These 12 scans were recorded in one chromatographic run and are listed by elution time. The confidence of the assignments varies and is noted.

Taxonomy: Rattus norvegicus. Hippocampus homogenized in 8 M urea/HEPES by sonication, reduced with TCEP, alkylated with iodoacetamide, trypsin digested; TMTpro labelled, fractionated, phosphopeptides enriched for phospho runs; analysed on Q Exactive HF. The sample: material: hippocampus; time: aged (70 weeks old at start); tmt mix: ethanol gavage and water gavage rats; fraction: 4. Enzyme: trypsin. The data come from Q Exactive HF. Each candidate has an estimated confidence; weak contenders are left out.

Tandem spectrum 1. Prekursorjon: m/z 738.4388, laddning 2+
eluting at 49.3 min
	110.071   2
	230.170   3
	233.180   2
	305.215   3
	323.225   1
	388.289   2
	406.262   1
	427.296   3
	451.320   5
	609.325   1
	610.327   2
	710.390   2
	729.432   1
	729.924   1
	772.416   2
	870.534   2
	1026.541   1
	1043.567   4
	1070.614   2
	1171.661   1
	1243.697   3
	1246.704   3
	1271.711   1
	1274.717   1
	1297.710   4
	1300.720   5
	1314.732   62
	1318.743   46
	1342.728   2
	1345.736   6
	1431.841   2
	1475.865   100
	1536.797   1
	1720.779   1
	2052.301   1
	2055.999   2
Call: not identified

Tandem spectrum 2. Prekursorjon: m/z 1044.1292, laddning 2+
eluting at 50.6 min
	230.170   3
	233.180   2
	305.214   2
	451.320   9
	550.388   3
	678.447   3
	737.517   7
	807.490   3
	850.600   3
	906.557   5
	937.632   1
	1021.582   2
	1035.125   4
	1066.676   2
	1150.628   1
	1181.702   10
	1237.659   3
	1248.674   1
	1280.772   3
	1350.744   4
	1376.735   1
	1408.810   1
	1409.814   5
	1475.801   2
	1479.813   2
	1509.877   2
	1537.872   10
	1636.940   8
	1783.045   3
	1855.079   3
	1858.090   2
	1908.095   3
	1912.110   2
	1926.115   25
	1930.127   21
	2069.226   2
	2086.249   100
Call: (+304.21)-K(+304.21)LSEDVEQVK(+304.21), confident, 99%
Bond coverage: 9 of 9
From protein: Syntaxin-1B (Stx1b, P61265)
Specificity: one end was not made by the enzyme
Annotated peaks: y1 451.320 | y2 550.388 | y3 678.447 | y4 807.490 | y5 906.557 | y6 1021.582 | y7 1150.628 | y8 1237.659 | y9 1350.744 | b1 737.517 | b2 850.600 | b3 937.632 | b4 1066.676 | b5 1181.702 | b6 1280.772 | b7 1409.814 | b8 1537.872 | b9 1636.940 | a8 1509.877 | precursor-H2O++ 1035.125 | intact tag 305.214

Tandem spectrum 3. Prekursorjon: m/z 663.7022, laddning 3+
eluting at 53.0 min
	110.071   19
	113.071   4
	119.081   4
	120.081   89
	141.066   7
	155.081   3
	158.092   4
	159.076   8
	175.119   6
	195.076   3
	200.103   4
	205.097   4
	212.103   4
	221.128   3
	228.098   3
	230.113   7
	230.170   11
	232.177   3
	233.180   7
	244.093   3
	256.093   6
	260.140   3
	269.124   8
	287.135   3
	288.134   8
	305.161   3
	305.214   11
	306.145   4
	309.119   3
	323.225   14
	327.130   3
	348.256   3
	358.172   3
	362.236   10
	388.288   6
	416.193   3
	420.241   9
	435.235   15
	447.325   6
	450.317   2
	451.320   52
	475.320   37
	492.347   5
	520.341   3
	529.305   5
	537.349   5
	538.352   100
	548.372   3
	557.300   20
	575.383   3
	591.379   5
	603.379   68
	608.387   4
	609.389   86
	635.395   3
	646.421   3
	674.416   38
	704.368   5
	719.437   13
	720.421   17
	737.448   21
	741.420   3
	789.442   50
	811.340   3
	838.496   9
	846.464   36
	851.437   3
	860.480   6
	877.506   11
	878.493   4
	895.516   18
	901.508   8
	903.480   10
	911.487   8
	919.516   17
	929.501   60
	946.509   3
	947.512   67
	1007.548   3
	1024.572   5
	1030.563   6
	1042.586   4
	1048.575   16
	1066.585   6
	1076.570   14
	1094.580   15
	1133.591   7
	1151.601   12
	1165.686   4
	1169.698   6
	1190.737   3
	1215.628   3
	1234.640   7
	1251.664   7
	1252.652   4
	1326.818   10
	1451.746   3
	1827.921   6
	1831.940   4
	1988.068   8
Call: (+304.21)-GIQADGTFGTQASK(+304.21), confident, 99%
Bond coverage: 13 of 13
Specificity: one end was not made by the enzyme
Annotated peaks: y1 451.320 | y2 538.352 | y3 609.389 | y4 737.448 | y5 838.496 | y6 895.516 | y7 1042.586 | b1 362.236 | b2 475.320 | b3 603.379 | b4 674.416 | b5 789.442 | b6 846.464 | b7 947.512 | b8 1094.580 | b9 1151.601 | b10 1252.652 | b12 1451.746 | y2-H2O 520.341 | y3-H2O 591.379 | y4-H2O 719.437 | y4-NH3 720.421 | y6-H2O 877.506 | y6-NH3 878.493 | y7-H2O 1024.572 | b7-H2O 929.501 | b8-H2O 1076.570 | b9-H2O 1133.591 | b10-H2O 1234.640 | a2 447.325 | a3 575.383 | a4 646.421 | a7 919.516 | a8 1066.585 | int. GT-H2O 141.066 | int. GT 159.076 | int. QA 200.103 | int. FG 205.097 | int. TQ-H2O 212.103 | int. TQ 230.113 | int. ADG 244.093 | int. GTQ-H2O 269.124 | int. GTQ 287.135 | int. GTF-H2O 288.134 | int. GTF 306.145 | int. GTQA 358.172 | immonium F 120.081 | intact tag 305.214

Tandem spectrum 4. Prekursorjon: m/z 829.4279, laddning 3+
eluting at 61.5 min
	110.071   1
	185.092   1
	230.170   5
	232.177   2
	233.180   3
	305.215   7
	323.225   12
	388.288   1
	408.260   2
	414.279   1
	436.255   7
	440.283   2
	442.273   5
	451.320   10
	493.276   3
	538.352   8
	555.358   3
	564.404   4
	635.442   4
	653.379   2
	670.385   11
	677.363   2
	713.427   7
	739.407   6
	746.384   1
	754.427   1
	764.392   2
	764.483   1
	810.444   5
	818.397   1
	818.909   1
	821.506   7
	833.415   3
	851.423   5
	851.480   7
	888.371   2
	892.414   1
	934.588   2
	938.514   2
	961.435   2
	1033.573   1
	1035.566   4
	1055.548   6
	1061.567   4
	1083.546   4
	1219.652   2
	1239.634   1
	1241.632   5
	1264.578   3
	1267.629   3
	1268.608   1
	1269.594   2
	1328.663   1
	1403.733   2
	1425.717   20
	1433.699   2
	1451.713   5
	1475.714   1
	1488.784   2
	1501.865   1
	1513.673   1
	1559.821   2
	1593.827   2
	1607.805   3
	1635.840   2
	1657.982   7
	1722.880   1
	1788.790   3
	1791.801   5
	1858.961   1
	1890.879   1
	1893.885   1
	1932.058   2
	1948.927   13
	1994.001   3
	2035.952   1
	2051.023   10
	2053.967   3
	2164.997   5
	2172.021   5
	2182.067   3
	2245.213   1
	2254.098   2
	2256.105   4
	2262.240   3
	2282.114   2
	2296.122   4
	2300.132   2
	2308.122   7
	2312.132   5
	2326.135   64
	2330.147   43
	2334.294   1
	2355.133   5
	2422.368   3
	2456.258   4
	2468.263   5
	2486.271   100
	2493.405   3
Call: unidentified

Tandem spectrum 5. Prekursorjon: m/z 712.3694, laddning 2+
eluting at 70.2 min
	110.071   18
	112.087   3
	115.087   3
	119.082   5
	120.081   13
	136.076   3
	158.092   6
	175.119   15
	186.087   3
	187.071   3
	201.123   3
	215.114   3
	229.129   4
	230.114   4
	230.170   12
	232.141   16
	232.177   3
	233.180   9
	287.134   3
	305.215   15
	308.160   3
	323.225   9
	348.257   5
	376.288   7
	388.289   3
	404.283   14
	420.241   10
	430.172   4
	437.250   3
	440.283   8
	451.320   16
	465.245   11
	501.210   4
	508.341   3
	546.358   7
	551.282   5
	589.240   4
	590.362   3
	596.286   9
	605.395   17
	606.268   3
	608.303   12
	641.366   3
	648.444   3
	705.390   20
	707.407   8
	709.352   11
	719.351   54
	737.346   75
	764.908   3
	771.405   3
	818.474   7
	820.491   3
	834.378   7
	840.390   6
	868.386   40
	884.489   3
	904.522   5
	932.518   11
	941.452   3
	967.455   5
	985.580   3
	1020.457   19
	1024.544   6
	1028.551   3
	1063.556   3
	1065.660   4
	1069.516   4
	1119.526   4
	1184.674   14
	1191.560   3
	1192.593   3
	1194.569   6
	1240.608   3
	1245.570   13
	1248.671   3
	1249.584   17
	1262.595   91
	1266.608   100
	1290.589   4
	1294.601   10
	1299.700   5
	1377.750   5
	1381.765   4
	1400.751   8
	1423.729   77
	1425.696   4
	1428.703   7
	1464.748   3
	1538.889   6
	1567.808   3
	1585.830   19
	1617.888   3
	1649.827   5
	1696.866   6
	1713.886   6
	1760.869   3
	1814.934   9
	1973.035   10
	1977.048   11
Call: (+304.21)-VWDLNMEGR, confident, 99%
Bond coverage: 8 of 8
From protein: Serine/threonine-protein phosphatase 2A 55 kDa regulatory subunit B delta isoform (Ppp2r2d, P56932)
Annotated peaks: y1 175.119 | y2 232.141 | y5 606.268 | y6 719.351 | y7 834.378 | y8 1020.457 | b1 404.283 | b2 590.362 | b3 705.390 | b4 818.474 | b5 932.518 | b6 1063.556 | b7 1192.593 | y1-NH3 158.092 | y2-NH3 215.114 | y5-NH3 589.240 | a1 376.288 | a5 904.522 | precursor 1423.729 | immonium R-NH3 112.087 | intact tag 305.215

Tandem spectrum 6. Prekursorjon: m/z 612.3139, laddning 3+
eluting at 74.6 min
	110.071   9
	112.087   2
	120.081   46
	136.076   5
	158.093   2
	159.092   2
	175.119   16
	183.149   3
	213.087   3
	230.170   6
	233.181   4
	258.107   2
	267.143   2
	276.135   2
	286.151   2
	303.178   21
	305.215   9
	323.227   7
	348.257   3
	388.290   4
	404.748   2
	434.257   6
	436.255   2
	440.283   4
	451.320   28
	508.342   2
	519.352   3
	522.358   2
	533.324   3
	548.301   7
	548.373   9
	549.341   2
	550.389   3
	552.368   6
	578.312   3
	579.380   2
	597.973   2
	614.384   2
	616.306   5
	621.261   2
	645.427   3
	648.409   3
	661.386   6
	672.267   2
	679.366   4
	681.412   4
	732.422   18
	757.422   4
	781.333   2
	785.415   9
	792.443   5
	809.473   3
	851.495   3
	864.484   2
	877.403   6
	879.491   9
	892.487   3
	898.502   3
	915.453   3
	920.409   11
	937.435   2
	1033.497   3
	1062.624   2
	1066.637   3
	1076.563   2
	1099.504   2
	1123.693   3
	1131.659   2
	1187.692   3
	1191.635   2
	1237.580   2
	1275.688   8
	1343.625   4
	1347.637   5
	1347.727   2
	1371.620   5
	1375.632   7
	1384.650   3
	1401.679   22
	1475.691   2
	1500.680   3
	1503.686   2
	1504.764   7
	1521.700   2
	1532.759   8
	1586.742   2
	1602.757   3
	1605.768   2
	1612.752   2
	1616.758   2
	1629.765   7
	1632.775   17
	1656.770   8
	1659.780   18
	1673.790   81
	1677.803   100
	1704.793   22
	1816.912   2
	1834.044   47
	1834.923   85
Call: (+304.21)-EFGFLPTTPSEQR + a sodium ion in place of a proton (+21.982 Da) (site open), tentative, 40%
Annotated peaks: y1 175.119 | y2 303.178 | y8 937.435 | y12 1401.679 | b1 434.257 | b4 785.415 | b5 898.502 | b11 1532.759 | y1-NH3 158.093 | y2-NH3 286.151 | y5-NH3 621.261 | y8-NH3 920.409 | y9-NH3 1033.497 | y11-NH3 1237.580 | y12-NH3 1384.650 | a4 757.422 | a11 1504.764 | precursor 1834.923 | immonium R-NH3 112.087 | immonium F 120.081 | intact tag 305.215

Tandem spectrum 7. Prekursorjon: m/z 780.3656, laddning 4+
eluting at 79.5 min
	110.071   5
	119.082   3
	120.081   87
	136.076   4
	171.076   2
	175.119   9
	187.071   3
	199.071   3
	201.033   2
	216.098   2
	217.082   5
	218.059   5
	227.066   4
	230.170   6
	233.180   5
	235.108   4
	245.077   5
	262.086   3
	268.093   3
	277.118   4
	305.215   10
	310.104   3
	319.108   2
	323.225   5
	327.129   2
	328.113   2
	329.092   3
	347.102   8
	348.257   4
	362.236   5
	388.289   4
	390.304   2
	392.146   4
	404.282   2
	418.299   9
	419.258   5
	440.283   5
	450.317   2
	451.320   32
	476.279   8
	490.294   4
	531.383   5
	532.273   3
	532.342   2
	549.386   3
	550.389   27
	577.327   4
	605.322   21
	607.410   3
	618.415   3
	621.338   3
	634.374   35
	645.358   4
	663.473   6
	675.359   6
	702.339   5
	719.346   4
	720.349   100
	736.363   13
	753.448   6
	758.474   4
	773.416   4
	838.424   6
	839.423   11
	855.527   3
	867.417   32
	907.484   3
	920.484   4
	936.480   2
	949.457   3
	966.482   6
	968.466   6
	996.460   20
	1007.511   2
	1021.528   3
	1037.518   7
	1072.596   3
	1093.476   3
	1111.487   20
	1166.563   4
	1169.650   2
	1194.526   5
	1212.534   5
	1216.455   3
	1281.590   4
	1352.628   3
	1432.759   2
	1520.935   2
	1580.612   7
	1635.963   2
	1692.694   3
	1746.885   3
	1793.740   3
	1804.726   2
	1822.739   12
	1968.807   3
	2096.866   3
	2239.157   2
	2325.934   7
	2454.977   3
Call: (+304.21)-GGGEDFEDTC(+57.02)GELEFQNDEIVK(+304.21) with a sodium ion in place of a proton (+21.982 Da); the site is not settled, fairly confident, 90%
Annotated peaks: y1 451.320 | y2 550.389 | y3 663.473 | y12 1746.885 | b1 362.236 | b2 419.258 | b3 476.279 | b4 605.322 | b5 720.349 | b6 867.417 | b7 996.460 | b8 1111.487 | b9 1212.534 | b12 1580.612 | b14 1822.739 | b5-H2O 702.339 | b8-H2O 1093.476 | b9-H2O 1194.526 | b14-H2O 1804.726 | a4 577.327 | a6 839.423 | a7 968.466 | int. GE 187.071 | int. DT-H2O 199.071 | int. DT 217.082 | int. C(+57.02)G 218.059 | int. ED-H2O 227.066 | int. ED 245.077 | int. TC(+57.02) 262.086 | int. FE 277.118 | int. TC(+57.02)G 319.108 | int. EDF 392.146 | immonium F 120.081 | intact tag 305.215

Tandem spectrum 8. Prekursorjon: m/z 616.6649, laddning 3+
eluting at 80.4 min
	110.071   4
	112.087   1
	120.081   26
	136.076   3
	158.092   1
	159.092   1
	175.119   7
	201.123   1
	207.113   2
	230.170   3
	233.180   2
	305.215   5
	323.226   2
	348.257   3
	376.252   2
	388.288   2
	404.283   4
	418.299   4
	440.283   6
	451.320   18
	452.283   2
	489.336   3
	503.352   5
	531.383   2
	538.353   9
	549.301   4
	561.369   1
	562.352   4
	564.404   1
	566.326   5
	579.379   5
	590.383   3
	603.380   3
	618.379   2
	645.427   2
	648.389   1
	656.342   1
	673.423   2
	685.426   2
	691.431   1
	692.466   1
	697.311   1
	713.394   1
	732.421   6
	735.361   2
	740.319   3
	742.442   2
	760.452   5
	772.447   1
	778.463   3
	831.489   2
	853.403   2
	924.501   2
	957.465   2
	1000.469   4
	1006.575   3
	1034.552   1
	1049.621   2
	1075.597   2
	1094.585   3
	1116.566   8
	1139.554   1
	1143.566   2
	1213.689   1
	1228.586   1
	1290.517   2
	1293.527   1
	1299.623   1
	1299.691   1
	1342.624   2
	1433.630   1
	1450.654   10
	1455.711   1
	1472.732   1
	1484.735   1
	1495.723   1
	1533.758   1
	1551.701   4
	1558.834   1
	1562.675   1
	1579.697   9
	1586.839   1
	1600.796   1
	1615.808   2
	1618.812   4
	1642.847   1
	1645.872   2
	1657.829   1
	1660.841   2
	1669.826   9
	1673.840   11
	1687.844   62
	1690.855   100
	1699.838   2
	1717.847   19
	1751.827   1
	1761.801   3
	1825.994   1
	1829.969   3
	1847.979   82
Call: not identified

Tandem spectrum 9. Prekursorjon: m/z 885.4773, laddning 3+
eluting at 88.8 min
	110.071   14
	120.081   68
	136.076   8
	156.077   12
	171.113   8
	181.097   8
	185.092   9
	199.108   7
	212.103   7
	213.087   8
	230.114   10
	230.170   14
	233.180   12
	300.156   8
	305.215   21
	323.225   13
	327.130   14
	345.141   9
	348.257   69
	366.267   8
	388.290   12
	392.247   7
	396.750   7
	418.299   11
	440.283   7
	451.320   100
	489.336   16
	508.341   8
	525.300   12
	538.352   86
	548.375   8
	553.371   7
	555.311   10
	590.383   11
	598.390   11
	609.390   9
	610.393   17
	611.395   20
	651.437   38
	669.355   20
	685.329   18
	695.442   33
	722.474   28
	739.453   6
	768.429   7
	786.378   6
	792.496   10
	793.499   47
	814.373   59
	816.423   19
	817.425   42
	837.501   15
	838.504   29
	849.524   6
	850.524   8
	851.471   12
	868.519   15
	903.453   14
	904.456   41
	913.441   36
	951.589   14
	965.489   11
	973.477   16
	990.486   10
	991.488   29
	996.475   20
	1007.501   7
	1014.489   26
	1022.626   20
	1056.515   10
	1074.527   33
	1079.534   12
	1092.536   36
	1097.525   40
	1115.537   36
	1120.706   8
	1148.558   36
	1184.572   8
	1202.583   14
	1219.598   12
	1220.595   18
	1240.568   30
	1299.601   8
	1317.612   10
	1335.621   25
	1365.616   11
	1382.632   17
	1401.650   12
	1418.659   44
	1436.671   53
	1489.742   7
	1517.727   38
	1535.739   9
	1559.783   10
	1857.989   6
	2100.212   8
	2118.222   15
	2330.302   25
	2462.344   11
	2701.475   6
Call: (+304.21)-SYGGFSSTQDTVVALDALSK(+304.21), confident, 99%
Bond coverage: 12 of 19
Specificity: one end was not made by the enzyme
Annotated peaks: y1 451.320 | y2 538.352 | y3 651.437 | y4 722.474 | y5 837.501 | b1 392.247 | b2 555.311 | b4 669.355 | b5 816.423 | b6 903.453 | b7 990.486 | b9 1219.598 | int. ALD 300.156 | int. TQD-H2O 327.130 | int. TQD 345.141 | immonium F 120.081 | immonium Y 136.076 | intact tag 305.215 | b9 isotope 1220.595

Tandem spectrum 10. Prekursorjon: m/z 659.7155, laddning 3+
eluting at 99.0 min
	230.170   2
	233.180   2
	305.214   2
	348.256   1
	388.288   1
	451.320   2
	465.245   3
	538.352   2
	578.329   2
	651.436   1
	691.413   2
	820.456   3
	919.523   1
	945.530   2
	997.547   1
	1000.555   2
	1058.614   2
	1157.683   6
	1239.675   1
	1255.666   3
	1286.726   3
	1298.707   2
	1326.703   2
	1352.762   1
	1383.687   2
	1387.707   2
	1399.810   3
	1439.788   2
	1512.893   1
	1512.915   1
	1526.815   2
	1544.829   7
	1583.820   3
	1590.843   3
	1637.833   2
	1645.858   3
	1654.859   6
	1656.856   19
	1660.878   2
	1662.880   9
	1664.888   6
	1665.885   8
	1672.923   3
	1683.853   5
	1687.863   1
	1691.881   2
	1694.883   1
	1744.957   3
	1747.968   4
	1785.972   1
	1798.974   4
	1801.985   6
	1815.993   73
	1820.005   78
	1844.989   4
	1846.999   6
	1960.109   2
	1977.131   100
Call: not identified

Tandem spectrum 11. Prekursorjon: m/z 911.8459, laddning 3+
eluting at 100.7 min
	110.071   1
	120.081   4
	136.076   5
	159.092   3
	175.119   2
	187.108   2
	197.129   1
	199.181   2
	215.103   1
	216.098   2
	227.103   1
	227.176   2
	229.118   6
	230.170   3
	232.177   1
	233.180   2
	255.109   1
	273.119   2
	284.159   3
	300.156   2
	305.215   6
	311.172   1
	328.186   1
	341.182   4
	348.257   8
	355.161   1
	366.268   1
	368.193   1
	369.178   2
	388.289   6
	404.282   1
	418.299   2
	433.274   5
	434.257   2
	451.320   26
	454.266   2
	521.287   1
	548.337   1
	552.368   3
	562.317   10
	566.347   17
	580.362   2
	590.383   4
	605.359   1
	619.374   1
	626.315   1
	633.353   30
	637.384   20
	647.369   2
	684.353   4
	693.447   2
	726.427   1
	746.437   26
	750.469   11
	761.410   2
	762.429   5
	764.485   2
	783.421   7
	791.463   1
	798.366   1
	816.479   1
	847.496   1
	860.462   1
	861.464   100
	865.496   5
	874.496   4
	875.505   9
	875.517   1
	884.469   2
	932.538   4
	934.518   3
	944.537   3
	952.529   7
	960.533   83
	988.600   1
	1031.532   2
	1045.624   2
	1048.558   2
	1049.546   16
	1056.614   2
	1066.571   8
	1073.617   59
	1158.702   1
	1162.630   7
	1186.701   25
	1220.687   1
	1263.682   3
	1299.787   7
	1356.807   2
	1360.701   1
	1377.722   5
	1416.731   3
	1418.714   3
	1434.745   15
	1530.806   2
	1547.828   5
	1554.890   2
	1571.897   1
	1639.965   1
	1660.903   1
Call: (+304.21)-QEAIDVLLLGNTLN(-17.03)SDLADK(+304.21), leaning, 70%
Annotated peaks: y1 451.320 | y2 566.347 | y3 637.384 | y4 750.469 | y5 865.496 | y6 952.529 | y7 1049.546 | y8 1162.630 | y9 1263.682 | y10 1377.722 | y11 1434.745 | y12 1547.828 | y13 1660.903 | b1 433.274 | b2 562.317 | b3 633.353 | b4 746.437 | b5 861.464 | b6 960.533 | b7 1073.617 | b8 1186.701 | b9 1299.787 | b10 1356.807 | b12 1571.897 | y2-H2O 548.337 | y3-H2O 619.374 | y6-H2O 934.518 | y7-H2O 1031.532 | y10-NH3 1360.701 | y11-H2O 1416.731 | y12-NH3 1530.806 | a3 605.359 | a6 932.538 | a7 1045.624 | a8 1158.702 | int. DV-CO 187.108 | int. LL-CO 199.181 | int. DV 215.103 | int. NT 216.098 | int. LL 227.176 | int. ID 229.118 | int. GNT-H2O 255.109 | int. GNT 273.119 | int. AID 300.156 | int. IDV 328.186 | intact tag 305.215

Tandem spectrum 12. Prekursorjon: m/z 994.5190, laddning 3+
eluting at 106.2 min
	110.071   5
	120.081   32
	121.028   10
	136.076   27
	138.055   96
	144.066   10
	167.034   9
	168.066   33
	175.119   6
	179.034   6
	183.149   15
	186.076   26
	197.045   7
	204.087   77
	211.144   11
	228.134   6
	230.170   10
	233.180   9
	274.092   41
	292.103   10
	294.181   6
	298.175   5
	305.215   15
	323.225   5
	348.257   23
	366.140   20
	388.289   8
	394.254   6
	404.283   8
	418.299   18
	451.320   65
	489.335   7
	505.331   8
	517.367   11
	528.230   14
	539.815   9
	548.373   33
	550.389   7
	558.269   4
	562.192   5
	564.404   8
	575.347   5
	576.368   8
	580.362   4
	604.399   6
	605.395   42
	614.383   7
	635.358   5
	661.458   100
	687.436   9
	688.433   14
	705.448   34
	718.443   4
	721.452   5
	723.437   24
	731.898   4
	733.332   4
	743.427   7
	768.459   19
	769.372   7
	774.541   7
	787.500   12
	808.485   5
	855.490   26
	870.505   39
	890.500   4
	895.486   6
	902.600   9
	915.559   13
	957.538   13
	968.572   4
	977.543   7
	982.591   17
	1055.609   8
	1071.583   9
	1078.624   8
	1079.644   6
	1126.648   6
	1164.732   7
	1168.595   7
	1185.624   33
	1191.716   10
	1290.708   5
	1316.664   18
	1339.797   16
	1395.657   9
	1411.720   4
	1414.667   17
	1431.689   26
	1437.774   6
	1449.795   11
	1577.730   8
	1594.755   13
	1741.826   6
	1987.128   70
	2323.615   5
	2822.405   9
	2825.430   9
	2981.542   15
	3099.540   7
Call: (+304.21)-IASFFSNNMDYFIASLSYGPK(+304.21) selected as M+1, confident, 99%
Bond coverage: 20 of 20
From protein: Protein phosphatase 1 regulatory subunit 21 (Ppp1r21, F1LYZ8)
Annotated peaks: y1 451.320 | y2 548.373 | y3 605.395 | y4 768.459 | y5 855.490 | y6 968.572 | y7 1055.609 | y8 1126.648 | b1 418.299 | b2 489.335 | b3 576.368 | b4 723.437 | b5 870.505 | b6 957.538 | b7 1071.583 | b8 1185.624 | b9 1316.664 | b10 1431.689 | b11 1594.755 | b12 1741.826 | b8-NH3 1168.595 | b10-NH3 1414.667 | b11-NH3 1577.730 | immonium F 120.081 | immonium Y 136.076 | intact tag 305.215